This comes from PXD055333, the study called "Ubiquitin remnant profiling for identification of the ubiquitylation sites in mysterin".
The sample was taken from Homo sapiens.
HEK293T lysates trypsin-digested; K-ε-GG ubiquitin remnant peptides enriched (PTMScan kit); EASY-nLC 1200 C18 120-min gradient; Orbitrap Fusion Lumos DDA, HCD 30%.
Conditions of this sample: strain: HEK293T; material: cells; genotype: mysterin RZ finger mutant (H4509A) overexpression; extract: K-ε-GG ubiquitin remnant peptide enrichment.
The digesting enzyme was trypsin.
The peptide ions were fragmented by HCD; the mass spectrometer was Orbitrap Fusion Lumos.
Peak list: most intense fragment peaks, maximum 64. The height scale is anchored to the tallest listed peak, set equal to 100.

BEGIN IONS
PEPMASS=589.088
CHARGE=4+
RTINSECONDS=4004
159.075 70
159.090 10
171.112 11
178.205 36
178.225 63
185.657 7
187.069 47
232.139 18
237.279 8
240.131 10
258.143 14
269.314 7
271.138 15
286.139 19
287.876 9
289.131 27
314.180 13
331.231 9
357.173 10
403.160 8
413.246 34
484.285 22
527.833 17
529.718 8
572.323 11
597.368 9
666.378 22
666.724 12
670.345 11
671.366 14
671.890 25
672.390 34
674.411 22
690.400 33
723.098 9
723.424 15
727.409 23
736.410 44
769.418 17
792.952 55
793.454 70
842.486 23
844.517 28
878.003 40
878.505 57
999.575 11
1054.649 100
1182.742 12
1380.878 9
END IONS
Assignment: DAVAK[GG]AVLEC[Carbamidomethyl]KPLGIK[GG]TALK (85%)
Elemental formula: C103H181N29O31S
Explained intensity: 74%
Backbone bonds with an ion: 13 of 19
Species: Homo sapiens
Precursor neutral mass: 2352.323 Da
Peak labels:
m/z 331.23: y3
m/z 674.41: y5
m/z 844.52: y7
m/z 1054.65: y9
m/z 527.83: y9++
m/z 1182.74: y10
m/z 671.89: y11++
m/z 736.41: y12++
m/z 792.95: y13++
m/z 842.49: y14++
m/z 878.00: y15++
m/z 666.38: y16+++
m/z 187.07: b2
m/z 286.14: b3
m/z 357.17: b4
m/z 670.35: b6
m/z 769.42: b7
m/z 727.41: y12-H2O++
m/z 159.08: a2
m/z 258.14: a3
m/z 171.11: internal AV
m/z 289.13: internal C[Carbamidomethyl]K
m/z 314.18: internal AK[GG]
m/z 403.16: internal LEC[Carbamidomethyl]
m/z 413.25: internal VAK[GG]
m/z 484.29: internal AVAK[GG]
m/z 672.39: y11++ 13C
m/z 793.45: y13++ 13C
m/z 878.51: y15++ 13C